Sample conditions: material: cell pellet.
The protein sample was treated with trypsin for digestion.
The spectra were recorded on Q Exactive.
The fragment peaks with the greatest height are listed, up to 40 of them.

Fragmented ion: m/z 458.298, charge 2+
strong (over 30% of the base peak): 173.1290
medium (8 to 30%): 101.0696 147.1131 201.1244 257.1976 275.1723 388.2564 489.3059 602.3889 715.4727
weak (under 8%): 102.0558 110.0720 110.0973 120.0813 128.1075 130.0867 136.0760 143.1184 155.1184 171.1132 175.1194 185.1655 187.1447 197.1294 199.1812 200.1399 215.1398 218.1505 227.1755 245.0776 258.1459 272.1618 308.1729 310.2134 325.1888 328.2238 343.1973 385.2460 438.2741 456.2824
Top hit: TVILTLGAK
ID confidence: firm
Mods: none | Formula: C42H78N10O12 | Calculated mass: 914.5801 Da | Share of listed intensity explained: 79% | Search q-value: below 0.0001 | Protein match: Ribokinase (rbsK, A0A0B7GQJ8) | Residues: 217-225 | Precursor neutral mass: 914.581 Da
Labelled peaks: y1-17 130.0867 | internal LG-28 143.1184 | y1 147.1131 | internal LG 171.1132 | a2 173.1290 | internal LT-28 187.1447 | internal LT-18 197.1294 | internal IL-28 199.1812 | y2-18 200.1399 | b2 201.1244 | internal LT 215.1398 | y2 218.1505 | internal IL 227.1755 | y3-17 258.1459 | internal TLG 272.1618 | y3 275.1723 | internal ILT-18 310.2134 | internal ILT 328.2238 | internal TLGA 343.1973 | internal LTLG 385.2460 | y4 388.2564 | y5 489.3059 | y6 602.3889 | y7 715.4727